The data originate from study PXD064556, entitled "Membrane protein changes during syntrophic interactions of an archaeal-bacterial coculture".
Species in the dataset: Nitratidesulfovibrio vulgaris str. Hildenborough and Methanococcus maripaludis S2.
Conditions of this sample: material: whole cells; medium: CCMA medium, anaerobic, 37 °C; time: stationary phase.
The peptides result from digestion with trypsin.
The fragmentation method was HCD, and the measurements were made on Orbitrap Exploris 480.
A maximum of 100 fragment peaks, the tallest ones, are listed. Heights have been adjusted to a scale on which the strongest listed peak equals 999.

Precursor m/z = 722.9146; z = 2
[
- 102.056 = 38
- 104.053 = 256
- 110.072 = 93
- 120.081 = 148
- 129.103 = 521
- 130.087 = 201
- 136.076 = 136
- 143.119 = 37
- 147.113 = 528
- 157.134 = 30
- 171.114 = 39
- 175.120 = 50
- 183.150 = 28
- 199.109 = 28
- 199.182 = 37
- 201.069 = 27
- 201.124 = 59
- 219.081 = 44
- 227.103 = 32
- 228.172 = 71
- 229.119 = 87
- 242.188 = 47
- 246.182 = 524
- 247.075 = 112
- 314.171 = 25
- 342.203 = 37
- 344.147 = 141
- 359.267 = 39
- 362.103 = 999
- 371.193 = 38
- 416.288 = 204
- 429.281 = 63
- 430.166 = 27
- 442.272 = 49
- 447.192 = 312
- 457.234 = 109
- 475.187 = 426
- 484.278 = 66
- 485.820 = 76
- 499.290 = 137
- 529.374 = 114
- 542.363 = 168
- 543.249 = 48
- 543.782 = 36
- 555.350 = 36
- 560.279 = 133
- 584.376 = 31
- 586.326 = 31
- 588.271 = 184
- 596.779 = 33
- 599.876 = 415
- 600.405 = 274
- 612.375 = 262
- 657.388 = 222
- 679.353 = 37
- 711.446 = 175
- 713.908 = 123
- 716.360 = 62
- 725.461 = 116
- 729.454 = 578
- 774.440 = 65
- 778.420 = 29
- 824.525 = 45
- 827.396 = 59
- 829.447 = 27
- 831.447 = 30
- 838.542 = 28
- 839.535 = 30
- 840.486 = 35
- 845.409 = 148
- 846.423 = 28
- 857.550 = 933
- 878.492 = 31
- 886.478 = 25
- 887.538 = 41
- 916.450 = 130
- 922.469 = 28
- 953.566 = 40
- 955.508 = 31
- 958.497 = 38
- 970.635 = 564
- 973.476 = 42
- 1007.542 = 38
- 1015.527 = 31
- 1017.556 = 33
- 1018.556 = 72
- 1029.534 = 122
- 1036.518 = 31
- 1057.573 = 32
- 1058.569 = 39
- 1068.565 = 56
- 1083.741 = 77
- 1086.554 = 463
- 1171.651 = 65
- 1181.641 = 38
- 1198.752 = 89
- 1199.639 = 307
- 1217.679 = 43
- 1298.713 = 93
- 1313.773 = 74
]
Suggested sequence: MDDLLKEALGIVK, 99%
Mods: none
Calculated mass: 1443.8007 Da
Explained intensity: 80%
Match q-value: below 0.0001
Source protein: Transcriptional regulator, putative (DVU_3084, Q726M2)
Location: 1-13
Taxon: Nitratidesulfovibrio vulgaris
Neutral mass: 1443.815 Da
Order taken from the database: none
Ions assigned: immonium E at 102.056, immonium M at 104.053, y1-H2O at 129.103, y1-NH3 at 130.087, int. LG-CO at 143.119, y1 at 147.113, int. LG at 171.114, int. DL-CO at 201.124, a2 at 219.081, y2-H2O at 228.172, int. DL at 229.119, int. LK at 242.188, y2 at 246.182, b2 at 247.075, int. EAL at 314.171, int. DLL at 342.203, int. DDL at 344.147, y3 at 359.267, b3 at 362.103, int. EALG at 371.193, y4 at 416.288, y8(2+) at 429.281, a4 at 447.192, int. DDLL at 457.234, b4 at 475.187, y9(2+) at 485.820, y5 at 529.374, y10(2+) at 542.363, b10(2+) at 543.782, a5 at 560.279, b5 at 588.271, y11(2+) at 599.876, y6 at 600.405, y12(2+) at 657.388, y7-H2O at 711.446, precursor-H2O(2+) at 713.908, y7 at 729.454, b7-H2O at 827.396, y8-H2O at 839.535, b7 at 845.409, y8 at 857.550, b8 at 916.450, y9 at 970.635, b9 at 1029.534, b10 at 1086.554, a11 at 1171.651, y11 at 1198.752, b11 at 1199.639, b12 at 1298.713, y12 at 1313.773